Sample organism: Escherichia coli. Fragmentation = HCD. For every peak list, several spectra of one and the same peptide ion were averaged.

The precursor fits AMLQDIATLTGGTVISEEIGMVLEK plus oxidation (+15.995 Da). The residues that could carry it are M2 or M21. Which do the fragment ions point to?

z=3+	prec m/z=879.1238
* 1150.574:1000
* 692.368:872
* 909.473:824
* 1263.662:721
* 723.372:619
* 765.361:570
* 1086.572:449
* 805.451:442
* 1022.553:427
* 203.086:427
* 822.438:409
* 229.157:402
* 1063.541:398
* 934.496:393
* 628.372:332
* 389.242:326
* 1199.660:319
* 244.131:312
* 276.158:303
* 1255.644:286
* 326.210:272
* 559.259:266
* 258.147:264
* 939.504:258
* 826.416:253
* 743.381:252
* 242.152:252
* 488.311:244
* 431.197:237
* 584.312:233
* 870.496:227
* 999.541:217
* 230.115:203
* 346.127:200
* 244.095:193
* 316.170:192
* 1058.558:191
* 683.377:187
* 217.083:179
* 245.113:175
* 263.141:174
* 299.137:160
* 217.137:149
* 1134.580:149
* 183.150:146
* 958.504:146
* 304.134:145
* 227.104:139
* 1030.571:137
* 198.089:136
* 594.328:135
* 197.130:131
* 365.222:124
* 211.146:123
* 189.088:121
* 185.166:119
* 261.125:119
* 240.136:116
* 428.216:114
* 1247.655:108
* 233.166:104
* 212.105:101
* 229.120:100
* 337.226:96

The fragment evidence, y6 at 692.368, y10 at 1150.574 and y11 at 1263.662, agrees with M21 but not with M2. The modified residue is M21: AMLQDIATLTGGTVISEEIGM(ox)VLEK.

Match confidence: firm
Fragment matches:
int(SE-CO) 189.09
b2 203.09
int(SE) 217.08
int(DI) 229.12
int(LQ) 242.15
int(QD) 244.10
y2-H2O 258.15
y2 276.16
int(GM(ox)V) 304.13
b3 316.17
int(SEE) 346.13
y3 389.24
int(QDIA) 428.22
y4 488.31
b5 559.26
y6-CH4SO 628.37
y6 692.37
b7 743.38
y7 805.45
b8-H2O 826.42
y8-CH4SO 870.50
y8 934.50
b9-H2O 939.50
y9-CH4SO 999.54
a10 1030.57
b10 1058.56
y9 1063.54
y10-CH4SO 1086.57
y10 1150.57
y11-CH4SO 1199.66
b13-H2O 1255.64
y11 1263.66